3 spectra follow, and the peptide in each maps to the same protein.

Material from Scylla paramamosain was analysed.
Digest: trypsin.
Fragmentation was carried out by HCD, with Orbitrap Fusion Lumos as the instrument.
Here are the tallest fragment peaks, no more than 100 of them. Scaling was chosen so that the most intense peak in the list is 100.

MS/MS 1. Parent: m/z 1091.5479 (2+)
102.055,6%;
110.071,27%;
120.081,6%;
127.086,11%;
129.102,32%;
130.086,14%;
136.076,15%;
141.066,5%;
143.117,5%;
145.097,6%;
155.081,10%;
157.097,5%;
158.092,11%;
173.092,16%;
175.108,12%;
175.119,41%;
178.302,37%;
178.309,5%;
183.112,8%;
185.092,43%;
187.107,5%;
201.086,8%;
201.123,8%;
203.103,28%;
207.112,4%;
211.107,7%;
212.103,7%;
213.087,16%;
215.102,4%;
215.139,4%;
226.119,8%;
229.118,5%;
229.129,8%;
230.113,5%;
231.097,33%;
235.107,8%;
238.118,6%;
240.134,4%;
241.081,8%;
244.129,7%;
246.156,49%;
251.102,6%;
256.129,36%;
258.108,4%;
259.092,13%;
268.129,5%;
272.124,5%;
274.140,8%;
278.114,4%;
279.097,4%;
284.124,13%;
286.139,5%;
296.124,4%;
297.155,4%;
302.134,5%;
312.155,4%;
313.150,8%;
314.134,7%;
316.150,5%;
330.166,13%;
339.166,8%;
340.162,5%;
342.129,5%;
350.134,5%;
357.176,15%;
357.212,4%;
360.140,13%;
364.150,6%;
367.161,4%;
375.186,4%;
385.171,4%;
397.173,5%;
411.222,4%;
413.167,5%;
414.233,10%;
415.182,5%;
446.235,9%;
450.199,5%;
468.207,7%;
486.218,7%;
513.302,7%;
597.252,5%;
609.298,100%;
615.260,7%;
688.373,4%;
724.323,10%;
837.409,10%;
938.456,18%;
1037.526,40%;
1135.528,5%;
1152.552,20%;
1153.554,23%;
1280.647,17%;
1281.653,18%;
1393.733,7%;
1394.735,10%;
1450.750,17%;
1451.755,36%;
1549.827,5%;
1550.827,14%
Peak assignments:
102.055: immonium E
129.102: internal VG-CO
136.076: immonium Y
145.097: internal TA-CO
155.081: internal TA-H2O
157.097: internal VG
158.092: y1-NH3
173.092: internal TA
175.108: a2
175.119: y1
183.112: internal VT-H2O
185.092: b2-H2O
187.107: internal DV-CO
201.086: internal AE
201.123: internal VT
203.103: b2
207.112: internal YA-CO
211.107: internal EV-H2O
213.087: internal TE-H2O
215.102: internal DV
215.139: internal TL
229.118: internal EV
229.129: y2-NH3
231.097: internal TE
235.107: internal YA
241.081: internal EE-H2O
244.129: internal KD
246.156: y2
251.102: internal DY-CO
256.129: b3-H2O
259.092: internal EE
268.129: internal EVG-H2O
272.124: internal AEA
274.140: b3
279.097: internal DY
284.124: internal ATE-H2O
286.139: internal EVG
302.134: internal ATE
312.155: internal TLD-H2O
316.150: internal DVT
330.166: internal TLD
342.129: internal TEE-H2O
350.134: internal DYA
357.176: b4-H2O
357.212: internal LKD
360.140: internal TEE
364.150: internal YAE
375.186: b4
414.233: internal GLKD
415.182: internal EEVG
446.235: y4
486.218: b5-H2O
609.298: y5
615.260: b6-H2O
724.323: y6
837.409: y7
938.456: y8
1037.526: y9
1135.528: y10-NH3
1152.552: y10
1153.554: y10 iso1
1280.647: y11
1281.653: y11 iso1
1393.733: y12
1394.735: y12 iso1
1450.750: y13
1549.827: y14
Call: TTATEEVGLKDVTLDYAEAR
P(correct): 0.99

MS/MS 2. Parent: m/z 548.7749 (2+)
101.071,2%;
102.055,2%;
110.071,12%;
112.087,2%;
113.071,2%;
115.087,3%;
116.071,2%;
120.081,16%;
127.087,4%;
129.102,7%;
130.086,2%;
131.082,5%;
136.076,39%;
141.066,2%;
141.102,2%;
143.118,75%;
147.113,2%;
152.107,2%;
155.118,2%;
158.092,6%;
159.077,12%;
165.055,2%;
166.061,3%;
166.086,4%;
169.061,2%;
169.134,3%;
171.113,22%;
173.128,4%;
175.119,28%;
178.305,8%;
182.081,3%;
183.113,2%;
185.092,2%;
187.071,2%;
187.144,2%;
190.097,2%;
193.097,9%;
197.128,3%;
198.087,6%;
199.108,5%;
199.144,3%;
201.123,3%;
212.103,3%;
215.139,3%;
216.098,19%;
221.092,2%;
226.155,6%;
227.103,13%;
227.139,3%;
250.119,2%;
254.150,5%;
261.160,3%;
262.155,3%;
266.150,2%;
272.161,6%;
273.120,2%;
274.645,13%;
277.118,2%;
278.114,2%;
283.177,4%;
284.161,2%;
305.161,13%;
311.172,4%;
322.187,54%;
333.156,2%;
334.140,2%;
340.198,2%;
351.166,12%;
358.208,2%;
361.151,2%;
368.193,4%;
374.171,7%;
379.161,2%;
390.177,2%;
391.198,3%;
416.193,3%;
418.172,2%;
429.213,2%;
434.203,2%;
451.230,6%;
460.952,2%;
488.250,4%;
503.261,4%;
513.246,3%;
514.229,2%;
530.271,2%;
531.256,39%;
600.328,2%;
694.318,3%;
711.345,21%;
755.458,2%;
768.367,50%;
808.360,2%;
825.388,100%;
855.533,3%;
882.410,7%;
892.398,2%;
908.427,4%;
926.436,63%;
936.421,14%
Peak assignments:
102.055: immonium E
112.087: immonium R-NH3
120.081: immonium F
131.082: internal TG-CO
136.076: immonium Y
141.066: internal TG-H2O
143.118: a2
158.092: y1-NH3
159.077: internal TG
171.113: b2
175.119: y1
187.144: internal LT-CO
193.097: internal GY-CO
197.128: internal LT-H2O
198.087: internal TGG-H2O
199.108: internal PE-CO
215.139: internal LT
216.098: internal TGG
221.092: internal GY
227.103: internal PE
254.150: b3-H2O
272.161: b3
277.118: internal EF
278.114: internal GGY
305.161: y2-NH3
311.172: b4-H2O
322.187: y2
368.193: b5-H2O
374.171: internal PEF
379.161: internal TGGY
434.203: y3-NH3
451.230: y3
530.271: y4-H2O
531.256: b6-H2O
694.318: y5-NH3
711.345: y5
768.367: y6
808.360: y7-NH3
825.388: y7
908.427: y8-H2O
926.436: y8
Call: GLTGGYPEFR
P(correct): 0.99

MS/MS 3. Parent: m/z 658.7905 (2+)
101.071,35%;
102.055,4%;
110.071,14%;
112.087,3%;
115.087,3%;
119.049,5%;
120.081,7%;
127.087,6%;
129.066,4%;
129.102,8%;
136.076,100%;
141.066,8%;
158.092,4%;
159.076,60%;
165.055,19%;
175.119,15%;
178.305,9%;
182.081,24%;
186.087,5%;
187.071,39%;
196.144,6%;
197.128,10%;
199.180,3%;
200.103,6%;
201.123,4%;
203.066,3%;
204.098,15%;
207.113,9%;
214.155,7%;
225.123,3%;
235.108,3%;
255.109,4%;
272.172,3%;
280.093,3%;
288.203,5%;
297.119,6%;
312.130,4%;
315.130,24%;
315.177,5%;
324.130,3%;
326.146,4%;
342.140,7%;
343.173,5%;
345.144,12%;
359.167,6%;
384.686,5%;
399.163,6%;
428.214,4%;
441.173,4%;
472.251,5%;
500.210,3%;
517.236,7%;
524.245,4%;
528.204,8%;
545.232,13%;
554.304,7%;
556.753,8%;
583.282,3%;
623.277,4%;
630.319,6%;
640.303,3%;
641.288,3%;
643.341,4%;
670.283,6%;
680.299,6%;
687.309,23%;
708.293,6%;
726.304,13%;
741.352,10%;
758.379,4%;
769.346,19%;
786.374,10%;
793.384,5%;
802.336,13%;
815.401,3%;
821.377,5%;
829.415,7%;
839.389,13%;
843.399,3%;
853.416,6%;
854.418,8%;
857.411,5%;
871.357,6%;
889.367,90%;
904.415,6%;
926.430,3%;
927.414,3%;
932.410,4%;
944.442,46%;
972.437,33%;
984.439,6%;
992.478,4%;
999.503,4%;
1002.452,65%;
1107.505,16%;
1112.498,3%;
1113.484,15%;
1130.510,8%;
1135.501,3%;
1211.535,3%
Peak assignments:
101.071: immonium Q
102.055: immonium E
112.087: immonium R-NH3
136.076: immonium Y
159.076: a2
182.081: y1
187.071: b2
200.103: internal AQ
201.123: internal LS
203.066: internal SD
297.119: b3-H2O
315.130: b3
343.173: internal RGE
345.144: y2
359.167: internal SDR
384.686: b7-H2O++
428.214: b4
472.251: internal LSDR
556.753: y9-H2O++
670.283: y5-NH3
687.309: y5
758.379: a7
769.346: b7-NH3
786.374: b7
802.336: y6
815.401: a8
843.399: b8
871.357: y7-H2O
889.367: y7
944.442: a9
972.437: b9
984.439: y8-H2O
1002.452: y8
1107.505: a10
1112.498: y9-H2O
1113.484: y9-NH3
1130.510: y9
1135.501: b10
Call: DAQLSDRGEYY
P(correct): 0.99

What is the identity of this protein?
Basement membrane-specific heparan sulfate proteoglycan core protein (O3P69_003490, A0AAW0UMJ9).